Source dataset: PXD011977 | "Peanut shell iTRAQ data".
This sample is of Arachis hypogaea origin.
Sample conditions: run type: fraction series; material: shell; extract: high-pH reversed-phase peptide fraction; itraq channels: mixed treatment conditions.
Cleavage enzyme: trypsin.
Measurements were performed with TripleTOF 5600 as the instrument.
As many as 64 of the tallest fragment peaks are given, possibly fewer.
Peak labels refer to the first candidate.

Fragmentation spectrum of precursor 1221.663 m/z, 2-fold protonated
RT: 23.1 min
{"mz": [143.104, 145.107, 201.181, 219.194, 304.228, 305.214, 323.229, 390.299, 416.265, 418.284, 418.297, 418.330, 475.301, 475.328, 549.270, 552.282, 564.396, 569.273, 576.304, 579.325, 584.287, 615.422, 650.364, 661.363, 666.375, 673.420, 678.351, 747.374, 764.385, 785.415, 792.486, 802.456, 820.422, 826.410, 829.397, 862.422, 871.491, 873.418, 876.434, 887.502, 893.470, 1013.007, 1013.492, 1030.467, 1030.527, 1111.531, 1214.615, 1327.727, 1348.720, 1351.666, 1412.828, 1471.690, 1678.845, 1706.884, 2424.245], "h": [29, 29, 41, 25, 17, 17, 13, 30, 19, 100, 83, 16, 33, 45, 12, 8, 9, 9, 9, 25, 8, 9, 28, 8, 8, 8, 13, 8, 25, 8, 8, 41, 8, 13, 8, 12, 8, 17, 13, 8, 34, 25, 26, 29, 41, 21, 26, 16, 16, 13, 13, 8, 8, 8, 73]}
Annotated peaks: y4+ at 416.265; y5+ at 579.325; y6+ at 650.364; y12+ at 1327.727; y19++ at 1013.007; b1+ at 418.297; b4+ at 673.420; b5+ at 802.456; y7-NH3+ at 747.374; y9-NH3+ at 1013.492; a1+ at 390.299; cleaved tag at 305.214
Interpretation: [iTRAQ8plex]-IGPTEPSELAIHENAYGLAR - 90%
Modifications: an iTRAQ 8-plex tag on the N-terminus
Elemental formula: C101[13C]7H172N29[15N]O34
Calculated monoisotopic mass: 2441.2857 Da
Matched intensity: 27%
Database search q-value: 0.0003
Order not shown by the fragments: G2-T4, P6-E8, L9-N14, G17-R20